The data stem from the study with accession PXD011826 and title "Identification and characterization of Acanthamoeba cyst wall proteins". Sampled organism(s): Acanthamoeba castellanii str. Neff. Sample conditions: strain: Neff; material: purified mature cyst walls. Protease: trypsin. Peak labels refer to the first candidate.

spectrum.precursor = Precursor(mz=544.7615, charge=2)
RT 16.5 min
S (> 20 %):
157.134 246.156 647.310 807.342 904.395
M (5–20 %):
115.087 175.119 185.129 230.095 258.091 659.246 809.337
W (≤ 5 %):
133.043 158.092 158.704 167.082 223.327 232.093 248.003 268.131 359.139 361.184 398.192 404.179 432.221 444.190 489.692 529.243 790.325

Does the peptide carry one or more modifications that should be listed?
Yes, it is modified: carbamidomethylation on C4.

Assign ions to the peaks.
133.043 immonium C(cam), 157.134 a2, 158.092 y1-NH3, 175.119 y1, 185.129 b2, 230.095 PC(cam)-CO internal, 246.156 y2, 258.091 PC(cam) internal, 359.139 PC(cam)T internal, 361.184 y3, 404.179 y7²⁺, 432.221 y4, 444.190 y8-NH3²⁺, 529.243 y5-NH3, 647.310 y6, 659.246 PC(cam)TNAD internal, 807.342 y7, 904.395 y8

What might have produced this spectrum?
1) ALPC(cam)TNADAR	99%

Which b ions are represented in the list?
b2.

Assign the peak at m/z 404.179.
The peak at m/z 404.179 belongs to y7²⁺, i.e. the last 7 residues (CTNADAR), charge 2+.